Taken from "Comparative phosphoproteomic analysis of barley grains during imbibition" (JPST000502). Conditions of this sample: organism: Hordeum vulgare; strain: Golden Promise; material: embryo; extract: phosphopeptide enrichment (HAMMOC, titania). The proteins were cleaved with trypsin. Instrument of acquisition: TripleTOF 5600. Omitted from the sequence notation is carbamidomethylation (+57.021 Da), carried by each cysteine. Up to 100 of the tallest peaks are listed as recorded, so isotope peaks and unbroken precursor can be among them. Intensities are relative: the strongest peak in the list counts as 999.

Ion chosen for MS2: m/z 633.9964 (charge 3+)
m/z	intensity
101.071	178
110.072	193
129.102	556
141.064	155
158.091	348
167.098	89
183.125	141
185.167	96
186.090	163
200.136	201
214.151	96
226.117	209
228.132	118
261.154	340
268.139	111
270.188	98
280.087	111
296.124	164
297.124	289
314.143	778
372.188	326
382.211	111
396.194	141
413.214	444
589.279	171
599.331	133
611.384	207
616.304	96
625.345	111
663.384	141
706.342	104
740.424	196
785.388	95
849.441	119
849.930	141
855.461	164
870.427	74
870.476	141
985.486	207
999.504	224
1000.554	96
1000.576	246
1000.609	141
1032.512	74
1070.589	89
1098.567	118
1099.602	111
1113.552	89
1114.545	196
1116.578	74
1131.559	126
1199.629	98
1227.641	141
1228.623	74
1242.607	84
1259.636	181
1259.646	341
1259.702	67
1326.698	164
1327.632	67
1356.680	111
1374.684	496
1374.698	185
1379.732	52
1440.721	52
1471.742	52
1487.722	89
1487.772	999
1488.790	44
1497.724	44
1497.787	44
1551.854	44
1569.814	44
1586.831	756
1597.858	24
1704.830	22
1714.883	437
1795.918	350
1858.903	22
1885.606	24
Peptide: NAQVLDGSDIRELVENK
Confidence: 99%
Chemical formula: C79H134N24O30
Calculated mass: 1898.9698 Da
Precursor error: -1.3 ppm
Bonds covered: 8 of 16
Neutral mass: 1898.967 Da
What each peak is:
101.071 immonium Q
129.102 y1-18
158.091 a2
186.090 b2
228.132 internal QV
261.154 y2
297.124 b3-17
314.143 b3
372.188 y3-18
396.194 b4-17
413.214 b4
785.388 b8
849.441 y15-17(2+)
870.476 y7-17
1000.576 y8
1098.567 y9-17
1242.607 y11-17
1259.646 y11
1356.680 y12-18
1374.684 y12
1487.772 y13
1569.814 y14-17
1586.831 y14
1714.883 y15